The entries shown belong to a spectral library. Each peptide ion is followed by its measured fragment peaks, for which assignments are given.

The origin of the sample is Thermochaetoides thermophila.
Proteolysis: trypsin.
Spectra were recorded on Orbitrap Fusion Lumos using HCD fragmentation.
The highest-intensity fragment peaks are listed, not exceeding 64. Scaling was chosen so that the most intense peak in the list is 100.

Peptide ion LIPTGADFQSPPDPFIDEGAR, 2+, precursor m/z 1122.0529
199.11 5 PT internal
199.18 7 a2
227.18 3 b2
238.12 3 PTG-H2O internal
256.13 3 PTG internal
273.16 2
276.13 2 FQ internal
299.17 3
303.18 7 y3
310.14 2 PPD internal
327.17 9 PTGA internal
345.14 2 TGAD internal
363.17 2 FQS internal
378.18 2
391.16 2 DFQ internal
396.19 5
424.18 6
432.22 16 y4
440.25 2
442.19 25 PTGAD internal
519.22 2
529.23 2
543.26 2
547.25 9 y5
561.27 4
571.25 3
589.26 7 PTGADF internal
606.29 4
607.30 10 y11++
660.33 3 y6
699.31 3
717.32 11
768.33 2
776.36 2
782.37 3
786.34 7
787.33 3
804.35 15
830.40 2
887.43 2 y8-NH3
899.42 2
901.40 2 y17-NH3++
904.45 100 y8
917.44 2
943.49 2 b9
999.96 6 y19-H2O++
1008.97 25 y19++
1019.48 6 y9
1030.52 3 b10
1113.48 9
1116.53 13 y10
1195.57 3 y11-H2O
1196.56 2 y11-NH3
1213.58 96 y11
1282.60 3 y12-H2O
1300.62 43 y12
1410.66 2 y13-H2O
1411.65 8 y13-NH3
1428.67 11 y13
1575.74 12 y14
1690.77 7 y15
1761.80 2 y16
1818.82 4 y17
1919.87 2 y18
Reliability: secure

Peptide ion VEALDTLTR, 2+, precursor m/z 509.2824
183.08 1
183.11 3
185.13 3 AL internal
185.16 6
199.11 2
199.18 2
201.12 72 a2
213.16 2
216.13 6
229.12 54 b2
234.14 13
244.17 1
276.17 4 y2
286.14 1
300.16 19 b3
347.23 5
364.15 2
373.16 2
373.65 3
385.10 3
386.66 1
389.25 4 y3
395.17 2
413.10 7
429.13 3
430.20 2
442.69 2
457.12 4
462.26 4
478.21 3
486.71 2
487.21 14
490.30 21 y4
491.21 1
491.71 3
494.71 1
500.22 5
500.72 7
512.17 2
513.16 2
529.19 1
529.28 2
561.32 4
605.32 36 y5
627.19 7
671.22 4
712.28 2
718.41 25 y6
728.29 2
740.28 2
745.30 1
746.30 3
757.39 1
771.43 3 y7-H2O
784.30 3
789.45 100 y7
797.29 2
804.40 4
809.30 2
853.33 2
872.42 2
900.48 6 y8-H2O
918.49 26 y8
1011.78 2
Reliability: secure

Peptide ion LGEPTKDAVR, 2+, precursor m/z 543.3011
187.07 5 GE internal
199.11 4 PT internal
226.92 1
230.15 1 TK internal
259.27 1
272.16 3 a3
282.14 2 b3-H2O
284.12 3 GEP internal
289.11 1
300.16 15 b3
327.13 2
327.20 2 PTK internal
345.20 2 y6++
345.22 15 y3
384.72 3 y7-H2O++
385.21 3 y7-NH3++
393.73 100 y7++
429.61 2
442.23 2 PTKD internal
449.24 24 y8-H2O++
458.25 6 y8++
460.25 11 y4
477.76 3 y9-H2O++
486.76 33 y9++
534.30 12 prec-H2O++
539.00 1
588.35 12 y5
612.34 2 PTKDAV internal
671.76 1
689.39 16 y6
723.36 2 b7-H2O
741.38 6 b7
759.44 3
768.43 2 y7-H2O
769.42 2 y7-NH3
786.45 87 y7
858.44 2
911.48 2 b9
915.49 4 y8
954.50 2 y9-H2O
972.51 13 y9
Reliability: secure

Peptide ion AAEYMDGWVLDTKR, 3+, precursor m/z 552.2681
185.16 7 VL-CO internal
199.11 5
201.09 14 AE internal
202.63 4 y3++
213.16 4 VL internal
219.11 18
227.10 9
244.11 9 GW internal
247.07 7 MD internal
247.11 17
265.12 23 EY-CO internal
267.12 22 YM-CO internal
272.12 19 b3
275.10 8 EY-H2O internal
293.11 18 EY internal
295.11 4 YM internal
303.21 6 y2
304.10 10 MDG internal
316.69 8 y5++
343.18 4 GWV internal
359.13 14 DGW internal
364.15 7 AEY internal
366.22 10 y6++
404.26 27 y3
406.14 8
410.14 7 YMD internal
444.17 5
458.20 5 DGWV internal
459.77 3
462.18 8
477.24 4
487.77 29 y8++
490.18 7 MDGW internal
519.29 42 y4
536.28 3 y9-H2O++
545.29 34 y9++
578.19 8
601.80 3 y10-H2O++
607.23 4
610.81 56 y10++
625.24 6
632.37 100 y5
643.40 9
653.24 4
683.34 4
692.34 49 y11++
731.44 97 y6
738.85 4
747.85 25 y12-H2O++
752.31 4
756.86 22 y12++
758.42 4
764.27 4
792.38 8 y13++
846.46 7
877.42 7
890.48 10
917.51 18 y7
974.54 44 y8
1003.57 3
1006.47 7
1072.55 4
1089.57 66 y9
1220.61 18 y10
Reliability: secure